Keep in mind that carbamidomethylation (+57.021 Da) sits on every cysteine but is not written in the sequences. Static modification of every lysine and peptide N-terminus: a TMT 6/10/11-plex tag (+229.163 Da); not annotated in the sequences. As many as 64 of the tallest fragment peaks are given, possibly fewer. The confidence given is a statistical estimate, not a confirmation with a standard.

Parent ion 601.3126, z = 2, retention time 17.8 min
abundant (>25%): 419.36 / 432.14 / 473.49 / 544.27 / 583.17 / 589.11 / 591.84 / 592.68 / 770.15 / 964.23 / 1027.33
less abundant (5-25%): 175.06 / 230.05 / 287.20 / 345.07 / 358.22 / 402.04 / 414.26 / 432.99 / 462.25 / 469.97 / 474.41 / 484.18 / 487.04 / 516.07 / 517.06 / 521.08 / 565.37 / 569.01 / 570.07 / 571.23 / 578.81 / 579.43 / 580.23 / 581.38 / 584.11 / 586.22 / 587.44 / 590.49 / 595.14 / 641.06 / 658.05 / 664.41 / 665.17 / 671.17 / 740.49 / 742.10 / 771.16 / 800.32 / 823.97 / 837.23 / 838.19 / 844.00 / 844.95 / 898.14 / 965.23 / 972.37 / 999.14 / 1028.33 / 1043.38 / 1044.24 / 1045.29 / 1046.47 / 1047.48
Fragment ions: 175.06 = y1; 432.14 = y4; 658.05 = y6; 287.20 = b1; 358.22 = b2; 544.27 = b3; 770.15 = b5; 1027.33 = b8; 516.07 = a3; 591.84 = precursor-H2O 2+; 432.99 = y4 iso1; 771.16 = b5 iso1; 1028.33 = b8 iso1
Proposed peptides:
1) GAWPEGAER	confident
PTMs: only the fixed ones | Calculated monoisotopic mass: 1200.6090 Da | Precursor error: +1.3 ppm | Matched intensity: 27% | Bonds covered: 5 of 8 | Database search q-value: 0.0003 | Protein's organism: Homo sapiens | Residues the ladder does not order: P4-E5, G6-E8

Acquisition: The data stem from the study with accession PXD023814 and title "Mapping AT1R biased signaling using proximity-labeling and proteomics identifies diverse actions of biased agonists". The sample was sourced from Homo sapiens. The sample: material: cells (streptavidin-enriched proximity-labeled proteins); genotype: doxycycline-inducible AT1R-APEX overexpression; extract: biotin-streptavidin enrichment; method: TMT multiplexed labeling, Orbitrap. The digest was prepared with trypsin. The fragments were produced by CID. Fragment m/z values are accurate only to about 0.5.